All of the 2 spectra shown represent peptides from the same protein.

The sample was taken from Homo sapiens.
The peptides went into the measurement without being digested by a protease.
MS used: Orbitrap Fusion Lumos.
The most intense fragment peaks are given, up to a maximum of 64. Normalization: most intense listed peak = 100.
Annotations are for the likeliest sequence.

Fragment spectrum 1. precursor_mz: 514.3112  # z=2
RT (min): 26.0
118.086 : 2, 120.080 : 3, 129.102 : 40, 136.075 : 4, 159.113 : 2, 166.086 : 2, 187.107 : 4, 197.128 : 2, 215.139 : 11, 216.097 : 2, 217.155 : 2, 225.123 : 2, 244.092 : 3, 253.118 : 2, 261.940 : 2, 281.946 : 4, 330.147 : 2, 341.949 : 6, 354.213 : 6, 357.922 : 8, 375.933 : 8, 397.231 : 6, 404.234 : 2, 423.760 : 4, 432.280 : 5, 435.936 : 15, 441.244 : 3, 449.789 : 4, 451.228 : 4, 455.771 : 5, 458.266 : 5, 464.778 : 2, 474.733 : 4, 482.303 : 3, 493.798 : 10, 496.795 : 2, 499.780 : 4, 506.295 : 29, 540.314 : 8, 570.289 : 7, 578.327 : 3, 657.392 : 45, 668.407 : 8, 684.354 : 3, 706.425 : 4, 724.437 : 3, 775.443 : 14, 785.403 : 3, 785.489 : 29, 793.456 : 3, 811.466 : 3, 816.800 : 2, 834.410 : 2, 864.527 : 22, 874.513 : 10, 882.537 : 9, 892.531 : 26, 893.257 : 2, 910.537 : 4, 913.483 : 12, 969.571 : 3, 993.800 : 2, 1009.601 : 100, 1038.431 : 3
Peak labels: 118.086: y1; 217.155: y2; 432.280: y4; 657.392: y6; 785.489: y7; 449.789: y8++; 724.437: b6; 811.466: b7; 910.537: b8; 455.771: b8++; 225.123: b2-H2O; 578.327: b5-H2O; 706.425: b6-H2O; 793.456: b7-H2O; 397.231: b7-H2O++; 892.531: b8-H2O; 215.139: a2; 882.537: a8; 354.213: internal KPQ; 441.244: internal PQKS; 540.314: internal PQKSV
Rank 1: ELKPQKSVV [near certain, 99%]

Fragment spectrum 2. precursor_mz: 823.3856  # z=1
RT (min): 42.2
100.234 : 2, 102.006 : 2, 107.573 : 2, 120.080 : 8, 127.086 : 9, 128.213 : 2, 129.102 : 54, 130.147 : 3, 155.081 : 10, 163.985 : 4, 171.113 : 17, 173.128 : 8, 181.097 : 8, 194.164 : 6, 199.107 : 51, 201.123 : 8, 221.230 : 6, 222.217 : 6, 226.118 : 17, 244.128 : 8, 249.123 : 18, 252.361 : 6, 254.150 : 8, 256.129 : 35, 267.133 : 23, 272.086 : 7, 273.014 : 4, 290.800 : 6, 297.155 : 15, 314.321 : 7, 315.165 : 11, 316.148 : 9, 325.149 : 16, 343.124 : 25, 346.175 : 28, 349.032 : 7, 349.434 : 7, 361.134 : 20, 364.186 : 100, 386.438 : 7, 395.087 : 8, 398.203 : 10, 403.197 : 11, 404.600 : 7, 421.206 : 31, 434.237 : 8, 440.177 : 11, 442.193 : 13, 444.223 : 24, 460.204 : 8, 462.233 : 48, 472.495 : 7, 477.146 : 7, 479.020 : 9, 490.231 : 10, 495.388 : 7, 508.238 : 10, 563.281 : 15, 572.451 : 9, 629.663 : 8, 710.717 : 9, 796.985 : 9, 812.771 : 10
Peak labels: 267.133: y2; 364.186: y3; 421.206: y4; 508.238: y5; 201.123: b2; 316.148: b3; 460.204: b5; 249.123: y2-H2O; 346.175: y3-H2O; 403.197: y4-H2O; 490.231: y5-H2O; 442.193: b5-H2O; 173.128: a2; 256.129: internal GPT; 361.134: internal TDSG; 120.080: Imm-F
Rank 1: VTDSGPTF [near certain, 99%]

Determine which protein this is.
DNA topoisomerase 2-alpha (TOP2A, P11388).